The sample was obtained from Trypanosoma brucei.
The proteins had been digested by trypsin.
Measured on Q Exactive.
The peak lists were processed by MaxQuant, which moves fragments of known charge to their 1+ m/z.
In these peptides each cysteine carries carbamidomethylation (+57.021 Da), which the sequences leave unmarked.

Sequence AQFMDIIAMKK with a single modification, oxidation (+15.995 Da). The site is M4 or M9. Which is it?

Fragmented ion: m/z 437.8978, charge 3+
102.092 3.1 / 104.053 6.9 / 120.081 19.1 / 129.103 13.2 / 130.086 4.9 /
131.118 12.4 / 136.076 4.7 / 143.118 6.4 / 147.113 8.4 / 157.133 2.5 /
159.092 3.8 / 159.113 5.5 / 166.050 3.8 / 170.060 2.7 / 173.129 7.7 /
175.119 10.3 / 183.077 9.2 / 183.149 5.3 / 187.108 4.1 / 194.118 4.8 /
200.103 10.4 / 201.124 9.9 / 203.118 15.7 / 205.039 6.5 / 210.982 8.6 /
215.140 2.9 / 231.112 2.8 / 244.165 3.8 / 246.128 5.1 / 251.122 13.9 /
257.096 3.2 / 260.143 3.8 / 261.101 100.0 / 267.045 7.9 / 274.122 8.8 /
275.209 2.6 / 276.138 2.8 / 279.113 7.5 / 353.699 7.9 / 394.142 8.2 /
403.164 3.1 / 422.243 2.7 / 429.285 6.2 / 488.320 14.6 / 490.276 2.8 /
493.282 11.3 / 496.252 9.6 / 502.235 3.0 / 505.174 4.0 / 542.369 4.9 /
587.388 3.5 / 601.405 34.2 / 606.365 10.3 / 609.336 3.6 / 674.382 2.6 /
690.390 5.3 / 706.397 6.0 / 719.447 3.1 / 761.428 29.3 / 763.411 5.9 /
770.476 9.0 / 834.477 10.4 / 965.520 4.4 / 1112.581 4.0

Take y(4) at 493.282, y(5) at 606.365 and y(7) at 834.477: this evidence fits M9 and not M4. The site of modification is M9; the peptide is AQFMDIIAM[Oxidation]KK.

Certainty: high
Fragment ions:
imm(M): 104.05
imm(F): 120.08
y(1)-H2O: 129.10
y(1)-NH3: 130.09
y(1): 147.11
b(2)-NH3: 183.08
b(2): 200.10
y(2): 275.21
y(3): 422.24
y(4)-CH4SO: 429.29
y(4): 493.28
y(5)-CH4SO: 542.37
y(5): 606.37
y(6): 719.45
y(7)-CH4SO: 770.48
y(7): 834.48
y(8): 965.52
y(9): 1112.58